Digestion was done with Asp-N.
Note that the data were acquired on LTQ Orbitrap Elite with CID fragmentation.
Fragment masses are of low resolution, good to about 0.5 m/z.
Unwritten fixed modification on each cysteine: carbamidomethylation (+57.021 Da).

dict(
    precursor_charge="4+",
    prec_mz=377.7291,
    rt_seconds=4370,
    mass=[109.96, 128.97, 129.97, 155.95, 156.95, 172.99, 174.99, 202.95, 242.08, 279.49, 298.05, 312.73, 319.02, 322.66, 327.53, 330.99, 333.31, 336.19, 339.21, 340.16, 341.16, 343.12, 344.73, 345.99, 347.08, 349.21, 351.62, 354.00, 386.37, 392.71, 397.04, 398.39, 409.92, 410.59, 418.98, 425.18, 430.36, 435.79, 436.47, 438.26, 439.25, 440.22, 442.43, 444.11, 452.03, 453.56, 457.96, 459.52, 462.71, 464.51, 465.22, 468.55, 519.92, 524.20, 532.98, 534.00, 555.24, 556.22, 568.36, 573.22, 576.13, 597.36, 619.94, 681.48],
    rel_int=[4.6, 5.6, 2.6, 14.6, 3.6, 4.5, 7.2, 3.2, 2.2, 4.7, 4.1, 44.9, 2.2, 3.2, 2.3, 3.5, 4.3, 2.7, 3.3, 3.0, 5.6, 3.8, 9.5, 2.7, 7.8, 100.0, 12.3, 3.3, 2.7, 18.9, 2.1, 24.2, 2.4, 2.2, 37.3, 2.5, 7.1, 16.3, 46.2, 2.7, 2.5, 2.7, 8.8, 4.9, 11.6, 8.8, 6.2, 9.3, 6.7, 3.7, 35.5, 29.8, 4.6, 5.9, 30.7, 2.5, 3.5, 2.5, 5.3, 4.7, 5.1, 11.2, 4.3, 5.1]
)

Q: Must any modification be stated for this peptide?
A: Nope.

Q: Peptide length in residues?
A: Length: 13 residues.

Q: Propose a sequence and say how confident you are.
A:
  DSLKEVLKRALVH, confident, 99%

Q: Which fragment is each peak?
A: y1 = 155.95; b2 = 202.95; y8^3+ = 312.73; y10^3+ = 398.39; y7^2+ = 418.98; b4 = 444.11; b12^3+ = 452.03; y12^3+ = 465.22; y8^2+ = 468.55; y9^2+ = 532.98; b5 = 573.22; y10^2+ = 597.36

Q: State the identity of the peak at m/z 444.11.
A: m/z 444.11: b4, the first 4 residues (DSLK), charge 1+.

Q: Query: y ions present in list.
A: y1, y7, y8, y9, y10 and y12.

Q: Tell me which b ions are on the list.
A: b2, b4, b5 and b12.